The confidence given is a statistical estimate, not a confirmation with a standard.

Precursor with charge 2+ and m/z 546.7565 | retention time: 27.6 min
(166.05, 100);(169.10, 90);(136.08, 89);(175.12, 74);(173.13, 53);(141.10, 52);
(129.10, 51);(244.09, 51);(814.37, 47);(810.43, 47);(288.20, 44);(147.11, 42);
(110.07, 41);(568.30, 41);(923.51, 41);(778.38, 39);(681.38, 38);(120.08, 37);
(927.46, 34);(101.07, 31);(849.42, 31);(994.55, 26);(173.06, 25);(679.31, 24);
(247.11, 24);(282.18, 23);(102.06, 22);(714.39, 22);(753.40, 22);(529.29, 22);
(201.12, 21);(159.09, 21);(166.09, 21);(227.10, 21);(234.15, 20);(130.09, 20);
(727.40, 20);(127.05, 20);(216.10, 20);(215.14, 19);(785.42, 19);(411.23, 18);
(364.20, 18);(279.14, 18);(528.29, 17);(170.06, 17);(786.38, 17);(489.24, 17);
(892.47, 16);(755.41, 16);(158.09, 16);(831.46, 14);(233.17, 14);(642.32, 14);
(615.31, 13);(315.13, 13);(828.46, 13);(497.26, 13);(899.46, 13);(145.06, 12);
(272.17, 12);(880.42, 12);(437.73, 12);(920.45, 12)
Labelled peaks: 166.05 y1 | 279.14 y2 | 679.31 y5 | 778.38 y6 | 849.42 y7 | 920.45 y8 | 173.06 b2 | 244.09 b3 | 315.13 b4 | 814.37 b8 | 927.46 b9 | 215.14 y2-CH4SO | 615.31 y5-CH4SO | 785.42 y7-CH4SO | 145.06 a2 | 216.10 a3 | 102.06 imm(E)
Leading candidate: GDAAVRDELM[+15.9949] (confidence 99%)
Error: +6.1 ppm
Intensity explained: 27%
Bonds covered: 6 of 9
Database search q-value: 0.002
Taxon: Homo sapiens
Precursor neutral mass: 1091.498 Da
Stretches of unproven order: G1-D2, R6-E8

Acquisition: The sample was obtained from Homo sapiens. Experimental condition: strain: U-2 OS; material: cells. Proteolytic enzyme: trypsin. Setup: Q Exactive HF, HCD.